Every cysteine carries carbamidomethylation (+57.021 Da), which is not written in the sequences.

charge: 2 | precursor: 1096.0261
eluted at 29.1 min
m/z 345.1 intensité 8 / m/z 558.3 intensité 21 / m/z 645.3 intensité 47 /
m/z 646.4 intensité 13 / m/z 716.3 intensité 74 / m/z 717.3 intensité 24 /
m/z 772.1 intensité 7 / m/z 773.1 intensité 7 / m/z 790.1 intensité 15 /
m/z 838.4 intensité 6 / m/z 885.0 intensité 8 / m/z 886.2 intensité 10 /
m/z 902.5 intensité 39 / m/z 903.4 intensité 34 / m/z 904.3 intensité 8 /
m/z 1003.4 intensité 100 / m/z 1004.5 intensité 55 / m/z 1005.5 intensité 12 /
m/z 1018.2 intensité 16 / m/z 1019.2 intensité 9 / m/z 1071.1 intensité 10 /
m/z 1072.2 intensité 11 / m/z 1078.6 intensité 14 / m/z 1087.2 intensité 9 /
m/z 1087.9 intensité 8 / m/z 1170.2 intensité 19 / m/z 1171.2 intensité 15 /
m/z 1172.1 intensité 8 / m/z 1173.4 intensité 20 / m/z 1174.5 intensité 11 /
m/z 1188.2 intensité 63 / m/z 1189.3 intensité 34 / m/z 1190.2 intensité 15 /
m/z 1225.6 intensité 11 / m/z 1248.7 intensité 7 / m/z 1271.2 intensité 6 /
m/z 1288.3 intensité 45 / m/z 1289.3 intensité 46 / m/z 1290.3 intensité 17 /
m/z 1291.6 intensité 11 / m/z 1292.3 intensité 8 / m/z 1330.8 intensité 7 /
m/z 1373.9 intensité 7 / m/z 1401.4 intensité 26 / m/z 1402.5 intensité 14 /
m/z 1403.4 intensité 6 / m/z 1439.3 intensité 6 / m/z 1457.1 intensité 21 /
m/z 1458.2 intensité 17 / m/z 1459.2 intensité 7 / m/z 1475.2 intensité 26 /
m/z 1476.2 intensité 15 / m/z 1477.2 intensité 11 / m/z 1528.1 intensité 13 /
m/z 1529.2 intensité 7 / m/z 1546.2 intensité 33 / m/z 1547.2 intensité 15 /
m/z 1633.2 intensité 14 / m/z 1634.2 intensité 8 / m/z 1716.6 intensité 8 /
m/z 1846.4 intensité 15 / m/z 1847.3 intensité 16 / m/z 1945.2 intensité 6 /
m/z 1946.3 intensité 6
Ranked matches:
- CGGAESDIIDAVTWASGGVVAR	0.99
Mods: only the fixed ones | Formula: C92H147N27O33S | Bond coverage: 10 of 21 | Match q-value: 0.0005
Annotated peaks:
1003.4  y10
716.3  y8
1188.2  b12
1004.5  y10 M+1
645.3  y7
1289.3  b13
1288.3  y13
902.5  y9
1189.3  b12 M+1
1546.2  b15
1475.2  b14
1401.4  y14
717.3  y8 M+1
558.3  y6
1173.4  y12
1170.2  b12-H2O
1290.3  b13 M+1
1018.2  b10
1847.3  b19 M+1
1547.2  b15 M+1
790.1  b8
1476.2  b14 M+1
1846.4  b19
1171.2  b12-H2O M+1
1402.5  y14 M+1
646.4  y7 M+1
1174.5  y12 M+1
1071.1  b11-H2O
1087.2  precursor-H2O++
1019.2  b10 M+1
885.0  b9-H2O
345.1  y3
1716.6  y17
772.1  b8-H2O
1271.2  b13-H2O

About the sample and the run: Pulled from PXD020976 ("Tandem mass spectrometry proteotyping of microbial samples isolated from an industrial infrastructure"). Protein cleavage by trypsin. Which instrument? LTQ Orbitrap. Fragment masses are of low resolution, good to about 0.5 m/z.